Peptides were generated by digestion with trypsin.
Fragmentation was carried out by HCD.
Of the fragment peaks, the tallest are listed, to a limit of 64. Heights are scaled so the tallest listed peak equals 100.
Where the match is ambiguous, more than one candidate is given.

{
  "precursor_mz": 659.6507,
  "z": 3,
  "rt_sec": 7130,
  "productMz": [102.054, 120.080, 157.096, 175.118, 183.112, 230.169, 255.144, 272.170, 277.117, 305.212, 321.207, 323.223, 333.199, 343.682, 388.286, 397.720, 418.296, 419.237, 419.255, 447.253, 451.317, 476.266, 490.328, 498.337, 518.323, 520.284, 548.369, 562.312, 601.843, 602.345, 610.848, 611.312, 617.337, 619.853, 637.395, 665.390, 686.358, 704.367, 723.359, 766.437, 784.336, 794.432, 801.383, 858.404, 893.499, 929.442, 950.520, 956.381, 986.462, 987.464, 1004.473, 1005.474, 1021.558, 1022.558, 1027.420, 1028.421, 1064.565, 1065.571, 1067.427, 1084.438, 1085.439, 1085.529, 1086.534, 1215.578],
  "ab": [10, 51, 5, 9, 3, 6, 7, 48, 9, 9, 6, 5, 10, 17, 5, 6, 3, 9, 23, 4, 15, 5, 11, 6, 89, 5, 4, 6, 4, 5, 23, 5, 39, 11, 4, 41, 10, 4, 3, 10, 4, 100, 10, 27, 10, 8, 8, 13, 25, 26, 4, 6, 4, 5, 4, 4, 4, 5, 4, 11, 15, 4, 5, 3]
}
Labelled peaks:
m/z 794.43: b4
m/z 518.32: b2
m/z 120.08: F immonium
m/z 272.17: y2
m/z 665.39: b3
m/z 617.34: y5
m/z 858.40: y8-H3PO4
m/z 987.46: y10-H3PO4 iso1
m/z 986.46: y10-H3PO4
m/z 419.26: b1
m/z 343.68: y6-H3PO4^2
m/z 956.38: y8
m/z 490.33: a2
m/z 1084.44: y10
m/z 686.36: y6-H3PO4
m/z 102.05: E immonium
m/z 766.44: a4
m/z 801.38: y7-H3PO4
m/z 893.50: b5
m/z 305.21: whole tag
m/z 277.12: FE internal
m/z 175.12: y1
m/z 419.24: y3
m/z 929.44: y9-H3PO4
m/z 950.52: b6
m/z 255.14: y2-NH3
m/z 157.10: VG internal
m/z 520.28: y4
m/z 1022.56: b7 iso1
m/z 1028.42: y9 iso1
m/z 1021.56: b7
m/z 637.40: a3
m/z 1027.42: y9
m/z 784.34: y6
m/z 1085.53: y11-H3PO4
Sequence: [+304.2071]-NVFEVGAGDS[+79.9663]PTFPR
Est. probability: 99%
Monoisotopic mass: 1975.9365 Da
Intensity explained: 78%
Bonds covered: 13 of 14
Residues whose order the peaks leave open: G8-D9